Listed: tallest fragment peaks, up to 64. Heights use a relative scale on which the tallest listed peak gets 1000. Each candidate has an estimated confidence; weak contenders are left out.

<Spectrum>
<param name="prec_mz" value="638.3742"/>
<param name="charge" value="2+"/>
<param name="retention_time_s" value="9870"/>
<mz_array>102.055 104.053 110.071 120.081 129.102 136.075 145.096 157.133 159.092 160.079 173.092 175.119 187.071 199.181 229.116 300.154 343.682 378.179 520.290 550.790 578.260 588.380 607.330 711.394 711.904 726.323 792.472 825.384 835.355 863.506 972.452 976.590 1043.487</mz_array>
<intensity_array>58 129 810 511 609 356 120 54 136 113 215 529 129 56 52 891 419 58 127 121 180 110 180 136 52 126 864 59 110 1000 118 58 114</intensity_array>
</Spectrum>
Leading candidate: ADLLAGFATLKR
Reliability: secure
PTMs: none | Chemical formula: C58H98N16O16 | Precursor error: -0.6 ppm | Intensity explained: 52% | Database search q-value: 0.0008 | From protein: Glutathione S-transferase (Pput_0205, P82998) | Residues: 127-138 | Taxon: Pseudomonas putida | Residues whose order the peaks leave open: A1-D2, G6-F7, A8-K11
Marked peaks: {"120.081": "F immonium", "145.096": "int(AT-CO)", "173.092": "int(AT)", "175.119": "y1", "187.071": "b2", "229.116": "int(DL)", "300.154": "b3", "588.380": "y5", "792.472": "y7", "863.506": "y8", "976.590": "y9"}

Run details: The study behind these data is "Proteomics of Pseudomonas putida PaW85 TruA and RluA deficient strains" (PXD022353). The sample derives from Pseudomonas putida KT2440. Conditions of this sample: strain: PaW85 (KT2440 isogenic); material: whole cells; genotype: rluA deletion; medium: M9 glucose + casamino acids; time: mid-log phase. For digestion, trypsin was used. Run on LTQ Orbitrap XL.